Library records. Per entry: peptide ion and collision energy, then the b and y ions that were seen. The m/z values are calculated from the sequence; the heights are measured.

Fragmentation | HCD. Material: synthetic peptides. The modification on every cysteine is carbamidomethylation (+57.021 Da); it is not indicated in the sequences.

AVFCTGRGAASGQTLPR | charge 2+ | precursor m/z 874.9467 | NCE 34
171.113 41 b2
175.119 44 y1
272.172 71 y2
318.181 14 b3
385.256 21 y3
486.303 9 y4
585.821 15 y12++
632.299 13 b13++
636.344 15 y13++
671.383 17 y6
682.822 10 b14++
716.360 9 y14++
758.416 28 y7
792.382 28 b7
829.453 55 y8
849.404 13 b8
900.490 20 y9
957.511 100 y10
991.478 17 b10
1078.510 13 b11
1135.531 20 b12
1263.590 16 b13
1364.638 29 b14
1477.722 49 b15

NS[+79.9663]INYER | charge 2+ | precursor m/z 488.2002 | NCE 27
175.119 11 y1
282.049 10 b2
291.138 2 y4++
304.162 11 y2
347.680 1 y5++
467.225 27 y3
581.268 100 y4
694.352 17 y5
861.350 3 y6

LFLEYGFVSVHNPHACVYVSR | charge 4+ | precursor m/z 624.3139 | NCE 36
175.119 11 y1
261.160 43 b2
262.151 3 y2
361.219 3 y3
496.243 11 y8++
524.283 10 y4
544.769 12 y9++
601.790 4 y10++
623.351 5 y5
670.320 25 y11++
719.854 5 y12++
763.370 25 y13++
783.382 15 y6
812.904 5 y14++
854.419 29 y7
886.438 10 y15++
914.949 10 y16++
991.478 5 y8
996.481 3 y17++
1088.531 100 y9
1202.573 28 y10
1339.632 14 y11

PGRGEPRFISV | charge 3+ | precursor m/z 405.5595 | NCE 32
118.086 37 y1
205.118 24 y2
249.127 2 b5++
311.183 3 b3
368.204 12 b4
375.704 100 b7++
449.238 51 b8++
497.247 48 b5
505.780 34 b9++
549.296 30 b10++
559.309 3 y10++
594.299 3 b6
718.425 6 y6
897.469 2 b8

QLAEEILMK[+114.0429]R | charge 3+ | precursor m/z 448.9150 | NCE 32
175.119 27 y1
242.150 9 b2
274.652 3 y3++
313.187 5 b3
331.194 8 y4++
417.257 28 y2
442.230 7 b4
548.297 100 y3
571.272 16 b5
661.381 80 y4
684.356 6 b6
774.465 10 y5
903.508 6 y6

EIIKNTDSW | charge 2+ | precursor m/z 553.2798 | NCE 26
205.097 100 y1
243.134 29 b2
292.129 75 y2
356.218 5 b3
407.156 4 y3
432.217 9 y7++
451.235 3 b8++
484.313 2 b4
508.204 2 y4
598.356 6 b5
622.247 5 y5
699.404 4 b6
750.342 50 y6
814.430 30 b7
863.426 64 y7
901.463 29 b8
976.510 2 y8

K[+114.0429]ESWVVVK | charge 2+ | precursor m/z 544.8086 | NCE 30
147.113 70 y1
246.181 63 y2
345.250 37 y3
372.188 24 b2
422.222 1 b6++
444.318 11 y4
459.220 11 b3
630.397 12 y5
645.299 11 b4
717.429 100 y6
744.367 42 b5
843.436 45 b6
846.472 44 y7
942.504 16 b7

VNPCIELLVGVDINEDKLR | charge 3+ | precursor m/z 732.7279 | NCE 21
214.119 30 b2
579.809 2 y10++
629.344 2 y11++
742.428 2 y13++
806.949 8 y14++
863.491 6 y15++
943.506 4 y16++
992.033 100 y17++